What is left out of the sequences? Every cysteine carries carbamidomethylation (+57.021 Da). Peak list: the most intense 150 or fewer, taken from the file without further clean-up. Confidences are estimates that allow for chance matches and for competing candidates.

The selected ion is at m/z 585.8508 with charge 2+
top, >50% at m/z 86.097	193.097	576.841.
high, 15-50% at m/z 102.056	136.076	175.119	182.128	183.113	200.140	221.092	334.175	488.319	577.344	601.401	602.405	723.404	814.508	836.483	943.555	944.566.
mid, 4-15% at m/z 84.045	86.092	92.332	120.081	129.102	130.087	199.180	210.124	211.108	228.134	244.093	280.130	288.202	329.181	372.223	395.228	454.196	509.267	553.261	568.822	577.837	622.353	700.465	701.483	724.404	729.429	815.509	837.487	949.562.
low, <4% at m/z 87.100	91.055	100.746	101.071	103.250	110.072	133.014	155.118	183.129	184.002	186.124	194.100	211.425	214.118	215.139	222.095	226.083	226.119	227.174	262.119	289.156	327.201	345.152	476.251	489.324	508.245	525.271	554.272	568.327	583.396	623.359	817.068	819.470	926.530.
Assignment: QVENVLSLLR (prob. 0.90)
Theoretical neutral mass: 1169.6768 Da
Precursor error: +8.7 ppm
Protein match: Adenine nucleotide translocase lysine N-methyltransferase (Antkmt, Q501J2)
Neutral mass: 1169.687 Da
Residues the ladder does not order: Q1-V2, S7-L8
Peaks accounted for:
ion	m/z
imm E-H2O	84.045
imm L/I	86.097
imm L/I isotope	87.100
a1	101.071
imm E	102.056
y1	175.119
internal-NV-CO	186.124
internal-LL-CO	199.180
a2	200.140
b2-H2O	210.124
b2-NH3	211.108
internal-NV	214.118
internal-EN-H2O	226.083
internal-LL	227.174
b2	228.134
internal-EN	244.093
y2	288.202
internal-NVL	327.201
a3	329.181
b4-NH3	454.196
y4	488.319
y4 isotope	489.324
b5-NH3	553.261
precursor-H2O++	576.841
precursor-H2O++ isotope	577.344
y5-H2O	583.396
y5	601.401
y5 isotope	602.405
y6	700.465
y7	814.508
y7 isotope	815.509
y8-NH3	926.530
y8	943.555
y8 isotope	944.566

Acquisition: The origin of the sample is Mus musculus. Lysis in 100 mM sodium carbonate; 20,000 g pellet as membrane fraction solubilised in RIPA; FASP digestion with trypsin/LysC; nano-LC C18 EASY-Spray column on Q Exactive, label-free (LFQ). The sample: strain: 4T1; tumor type: breast cancer; extract: membrane-enriched fraction. Proteolysis: trypsin. Fragmentation: HCD; instrument: Q Exactive.